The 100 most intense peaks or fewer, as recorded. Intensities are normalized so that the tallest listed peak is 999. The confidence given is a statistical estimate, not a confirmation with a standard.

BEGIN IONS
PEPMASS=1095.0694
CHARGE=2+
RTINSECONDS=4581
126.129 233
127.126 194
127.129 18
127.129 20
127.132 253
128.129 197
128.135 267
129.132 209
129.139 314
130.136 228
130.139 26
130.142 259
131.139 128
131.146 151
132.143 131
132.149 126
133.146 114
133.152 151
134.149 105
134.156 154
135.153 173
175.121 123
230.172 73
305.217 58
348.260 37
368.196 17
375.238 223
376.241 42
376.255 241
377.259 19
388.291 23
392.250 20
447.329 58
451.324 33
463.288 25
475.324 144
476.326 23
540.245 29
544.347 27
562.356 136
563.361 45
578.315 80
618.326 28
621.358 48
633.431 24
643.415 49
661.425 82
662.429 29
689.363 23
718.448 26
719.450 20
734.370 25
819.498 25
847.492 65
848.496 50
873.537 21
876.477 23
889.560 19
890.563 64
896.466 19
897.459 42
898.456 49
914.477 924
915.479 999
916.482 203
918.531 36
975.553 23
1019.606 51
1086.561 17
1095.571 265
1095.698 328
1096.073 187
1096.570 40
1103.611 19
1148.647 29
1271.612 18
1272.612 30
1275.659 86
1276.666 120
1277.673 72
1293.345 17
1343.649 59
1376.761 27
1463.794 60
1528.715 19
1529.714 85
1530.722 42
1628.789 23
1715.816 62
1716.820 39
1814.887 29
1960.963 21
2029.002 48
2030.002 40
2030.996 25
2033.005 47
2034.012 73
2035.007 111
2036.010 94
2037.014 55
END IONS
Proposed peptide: [TMTpro]-AVSVGEAGGAGDPGAAAGDSLR
Est. probability: 0.99
Other candidates: none close
Modifications: a TMTpro tag on the N-terminus | Chemical formula: C84[13C]7H150N26[15N]2O34 | Theoretical neutral mass: 2188.1045 Da | Precursor mass error: +9.0 ppm | Intensity explained: 76% | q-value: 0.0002 | Taxon: Mus musculus | Precursor neutral mass: 2188.124 Da | Order not fixed by the main ion series: G9-A10, G11-D12, P13-A15, A17-D19, S20-L21
Annotated peaks:
915.479 y10 isotope
914.477 y10
129.139 reporter ion
128.135 reporter ion
130.142 reporter ion
127.132 reporter ion
376.255 b1
126.129 reporter ion
130.136 reporter ion
375.238 y3
129.132 reporter ion
916.482 y10 2nd isotope
128.129 reporter ion
127.126 reporter ion
135.153 reporter ion
134.156 reporter ion
131.146 reporter ion
133.152 reporter ion
475.324 b2
562.356 b3
132.143 reporter ion
131.139 reporter ion
132.149 reporter ion
175.121 y1
1276.666 b12 isotope
133.146 reporter ion
134.149 reporter ion
1275.659 b12
661.425 b4
1277.673 b12 2nd isotope
847.492 b6
447.329 a2
305.217 whole tag
848.496 b6 isotope
643.415 b4-H2O
563.361 b3 isotope
376.241 y3 isotope
348.260 a1
918.531 b7
662.429 b4 isotope
1814.887 b19
618.326 y6
544.347 b3-H2O
718.448 b5
130.139 reporter ion
819.498 a6
633.431 a4
689.363 y7
476.326 b2 isotope
975.553 b8
127.129 reporter ion
719.450 b5 isotope
377.259 b1 isotope
1528.715 y18
896.466 y10-H2O
1103.611 b10
1271.612 y15
127.129 reporter ion
368.196 int PGAAA
1086.561 p-NH3²⁺

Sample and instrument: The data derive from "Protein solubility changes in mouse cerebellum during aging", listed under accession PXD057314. The sample was sourced from Mus musculus. The sample: run type: fraction series; material: cerebellum; fraction: 42. The proteins were cleaved with trypsin. Data were collected with HCD fragmentation on Orbitrap Exploris 480.